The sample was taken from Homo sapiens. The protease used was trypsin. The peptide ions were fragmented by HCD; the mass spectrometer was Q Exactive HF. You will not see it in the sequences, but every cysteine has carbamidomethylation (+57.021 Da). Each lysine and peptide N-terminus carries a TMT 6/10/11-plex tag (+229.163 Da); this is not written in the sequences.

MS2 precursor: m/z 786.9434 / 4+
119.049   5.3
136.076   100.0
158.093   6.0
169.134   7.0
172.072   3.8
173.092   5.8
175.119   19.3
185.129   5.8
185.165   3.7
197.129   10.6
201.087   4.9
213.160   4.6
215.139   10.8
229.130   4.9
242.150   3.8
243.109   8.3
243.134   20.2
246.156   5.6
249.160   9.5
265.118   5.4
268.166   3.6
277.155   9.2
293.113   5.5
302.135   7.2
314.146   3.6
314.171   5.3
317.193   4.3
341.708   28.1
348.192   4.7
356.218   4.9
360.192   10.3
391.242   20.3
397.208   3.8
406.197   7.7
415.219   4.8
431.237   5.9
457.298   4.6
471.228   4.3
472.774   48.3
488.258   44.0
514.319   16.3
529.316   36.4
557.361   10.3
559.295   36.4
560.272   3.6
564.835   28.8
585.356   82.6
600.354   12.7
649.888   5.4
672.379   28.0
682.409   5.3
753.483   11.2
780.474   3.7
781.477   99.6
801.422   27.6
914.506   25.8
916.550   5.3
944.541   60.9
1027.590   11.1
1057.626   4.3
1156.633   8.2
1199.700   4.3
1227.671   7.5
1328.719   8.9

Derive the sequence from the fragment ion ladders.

Given a precursor m/z of 786.9434 and a charge of 4+, the neutral mass equals 3143.744 Da.

y series, C-terminal end first, starting from the mass of water plus a proton (19.018):
y1 175.119: +156.101 = R
y2 246.156: +71.037 = A
y3 317.193: +71.037 = A
y4 431.237: +114.044 = N
y5 488.258: +57.021 = G
y6 559.295: +71.037 = A
y7 672.379: +113.084 = L/I
y8 801.422: +129.043 = E
y9 914.506: +113.084 = L/I
y10 1027.590: +113.084 = L/I
y11 1156.633: +129.043 = E
y12 1227.671: +71.038 = A
y13 1328.719: +101.048 = T
Difference between MH+ and the last y ion: 1816.03 = a gap (residues unknown)

The b ions, taken from the N-terminus, build up from a proton (1.007):
b(n) 457.298: +456.291 = a gap (could be A + R, or L/I + N, or Q + V, after taking off the terminal +229.16, in either order)
b(n) 514.319: +57.021 = G
b(n) 585.356: +71.037 = A
b(n) 682.409: +97.053 = P
b(n) 781.477: +99.068 = V
b(n) 944.541: +163.064 = Y
b(n) 1057.626: +113.085 = L/I
b(n) 1199.700: +142.074 = a mass that would fit A + A

Joining the ladders at b 1199.700 and y 1328.719: 617.34 = a gap (residues unknown)

Combined: <gap 456.291>GAPVYL<gap 142.074><gap 617.34>TAELLELAGNAAR. These steps give only the mass of each gap. I and L are not distinguished.

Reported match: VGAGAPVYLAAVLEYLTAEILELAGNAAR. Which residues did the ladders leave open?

- [TMT6plex]-VGA: calculated 456.290, observed 456.291
- AA: calculated 142.074, observed 142.074
- VLEYL: calculated 617.342, observed 617.34
Whole peptide: calculated 3143.743 Da, measured 3143.744.

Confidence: 0.99
Explained peaks: [(136.076, "immonium Y"), (781.477, "b7"), (585.356, "b5"), (944.541, "b8"), (488.258, "y5"), (559.295, "y6"), (672.379, "y7"), (801.422, "y8"), (914.506, "y9"), (243.134, "int. LE"), (175.119, "y1"), (514.319, "b4"), (753.483, "a7"), (1027.590, "y10"), (215.139, "int. LT"), (197.129, "int. PV"), (557.361, "a5"), (360.192, "int. PVY"), (249.160, "int. YL-28"), (277.155, "int. YL"), (1328.719, "y13"), (243.109, "int. AGN"), (1156.633, "y11"), (406.197, "int. LEY"), (1227.671, "y12"), (302.135, "int. TAE"), (169.134, "int. PV-28"), (158.093, "y1-17"), (431.237, "y4"), (173.092, "int. TA"), (185.129, "int. LA"), (246.156, "y2"), (293.113, "int. EY"), (265.118, "int. EY-28"), (314.171, "int. AEI"), (682.409, "b6"), (916.550, "a8"), (229.130, "y2-17"), (201.087, "int. AE"), (356.218, "int. EIL"), (415.219, "int. LTAE"), (348.192, "int. YLA"), (457.298, "b3"), (213.160, "int. VL"), (1199.700, "b11"), (1057.626, "b9"), (471.228, "y5-17"), (317.193, "y3"), (172.072, "int. GN"), (242.150, "int. AAV"), (185.165, "int. VL-28"), (268.166, "int. APV"), (314.146, "int. AGNA")]